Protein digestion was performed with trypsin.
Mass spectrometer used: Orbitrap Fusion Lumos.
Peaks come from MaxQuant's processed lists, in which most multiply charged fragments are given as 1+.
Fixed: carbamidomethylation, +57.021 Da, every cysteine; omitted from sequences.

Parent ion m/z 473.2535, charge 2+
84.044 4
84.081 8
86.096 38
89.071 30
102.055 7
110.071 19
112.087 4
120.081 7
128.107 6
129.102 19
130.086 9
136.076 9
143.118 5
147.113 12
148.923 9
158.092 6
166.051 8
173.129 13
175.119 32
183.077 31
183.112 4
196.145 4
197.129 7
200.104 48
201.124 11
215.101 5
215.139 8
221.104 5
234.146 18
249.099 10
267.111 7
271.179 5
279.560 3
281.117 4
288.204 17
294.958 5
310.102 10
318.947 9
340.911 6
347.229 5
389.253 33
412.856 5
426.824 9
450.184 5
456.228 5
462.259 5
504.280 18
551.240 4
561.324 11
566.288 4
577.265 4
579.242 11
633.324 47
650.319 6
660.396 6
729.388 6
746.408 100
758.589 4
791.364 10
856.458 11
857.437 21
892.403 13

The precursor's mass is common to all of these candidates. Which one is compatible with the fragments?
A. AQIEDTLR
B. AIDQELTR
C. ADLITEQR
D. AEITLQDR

It is A, AQIEDTLR. Matching the b and y ions to the spectrum gives 7 for A, 2 for B, 1 for C and 1 for D.

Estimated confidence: confident, 99%
Peaks accounted for: 175.119 is y1, 288.204 is y2, 389.253 is y3, 504.280 is y4, 633.324 is y5, 746.408 is y6, 200.104 is b2, 158.092 is y1-NH3, 271.179 is y2-NH3, 729.388 is y6-NH3, 856.458 is y7-H2O, 857.437 is y7-NH3, 183.077 is b2-NH3, 197.129 is internal TL-H2O, 215.139 is internal TL, 84.044 is immonium E-H2O, 86.096 is immonium L/I, 102.055 is immonium E, 112.087 is immonium R-NH3